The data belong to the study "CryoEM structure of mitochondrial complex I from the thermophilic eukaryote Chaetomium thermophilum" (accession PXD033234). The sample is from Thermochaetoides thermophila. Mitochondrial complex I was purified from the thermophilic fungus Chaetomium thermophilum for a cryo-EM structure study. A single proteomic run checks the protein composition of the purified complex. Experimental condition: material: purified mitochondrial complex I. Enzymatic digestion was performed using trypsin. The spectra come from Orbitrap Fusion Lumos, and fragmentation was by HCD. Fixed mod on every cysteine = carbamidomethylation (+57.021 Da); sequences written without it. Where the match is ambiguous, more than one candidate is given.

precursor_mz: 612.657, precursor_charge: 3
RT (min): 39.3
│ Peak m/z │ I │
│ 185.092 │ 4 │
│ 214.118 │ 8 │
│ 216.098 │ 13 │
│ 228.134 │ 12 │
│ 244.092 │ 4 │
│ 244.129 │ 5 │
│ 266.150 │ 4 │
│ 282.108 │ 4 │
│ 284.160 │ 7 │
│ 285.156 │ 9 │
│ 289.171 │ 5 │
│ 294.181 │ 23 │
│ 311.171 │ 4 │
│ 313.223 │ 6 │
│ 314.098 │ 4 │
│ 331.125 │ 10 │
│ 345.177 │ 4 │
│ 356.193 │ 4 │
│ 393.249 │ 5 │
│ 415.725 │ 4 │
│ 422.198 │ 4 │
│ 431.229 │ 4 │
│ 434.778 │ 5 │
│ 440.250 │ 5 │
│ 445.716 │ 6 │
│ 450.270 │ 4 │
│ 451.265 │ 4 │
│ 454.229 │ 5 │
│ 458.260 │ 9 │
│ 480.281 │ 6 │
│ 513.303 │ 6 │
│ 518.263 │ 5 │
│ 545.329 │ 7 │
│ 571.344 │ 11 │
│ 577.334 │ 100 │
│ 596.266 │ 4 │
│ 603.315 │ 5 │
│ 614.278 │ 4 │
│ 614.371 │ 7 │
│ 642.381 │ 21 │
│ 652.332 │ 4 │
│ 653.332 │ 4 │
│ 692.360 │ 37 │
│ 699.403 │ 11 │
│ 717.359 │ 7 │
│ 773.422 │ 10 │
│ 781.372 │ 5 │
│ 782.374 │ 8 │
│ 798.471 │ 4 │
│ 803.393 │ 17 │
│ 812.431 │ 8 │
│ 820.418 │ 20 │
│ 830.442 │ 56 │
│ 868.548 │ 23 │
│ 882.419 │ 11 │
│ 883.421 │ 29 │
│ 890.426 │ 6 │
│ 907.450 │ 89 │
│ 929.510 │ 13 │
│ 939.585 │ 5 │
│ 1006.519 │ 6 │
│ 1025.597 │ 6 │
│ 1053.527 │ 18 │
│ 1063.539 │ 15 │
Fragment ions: {"y2 +FK": 294.181, "y3 +V": 393.249, "y4 +S": 480.281, "y5 +P": 577.334, "y5++": 289.171, "y6 +D": 692.360, "y7 +Q": 820.418, "y8 +S": 907.450, "y8++": 454.229, "y9 +V": 1006.519, "y10 +G": 1063.539, "b3 +TDK": 345.177, "b4 +L": 458.260, "b5 +L": 571.344, "b6 +A": 642.381, "b7 +M": 773.422, "b8 +G": 830.442, "b8++": 415.725, "b9 +V": 929.510, "y7-NH3": 803.393, "y8-NH3": 890.426, "y8-NH3++": 445.716, "b4-H2O": 440.250, "b8-H2O": 812.431, "internal PS": 185.092, "internal SQ": 216.098, "internal QD": 244.092, "internal DK": 244.129, "internal PSV-H2O": 266.150, "internal PSV": 284.160, "internal SQD": 331.125, "internal PSVF": 431.229}
Ranked matches:
* TDKLLAMGVSQDPSVFK | 0.99
Elemental formula: C81H134N20O26S; Cleavages seen: 13 of 16; Protein match: Septin-like protein (CTHT_0032480, G0S572); Protein positions: 473-489; Taxon: Chaetomium thermophilum; Neutral mass: 1834.949 Da; Order not shown by the fragments: T1-K3, F16-K17
Probably mixed in: AAAAAPILPLSTK (2+, m/z 612.37): b3 214.118, b4 285.156, b5 356.193, y5 545.329, y8 868.548, y9 939.585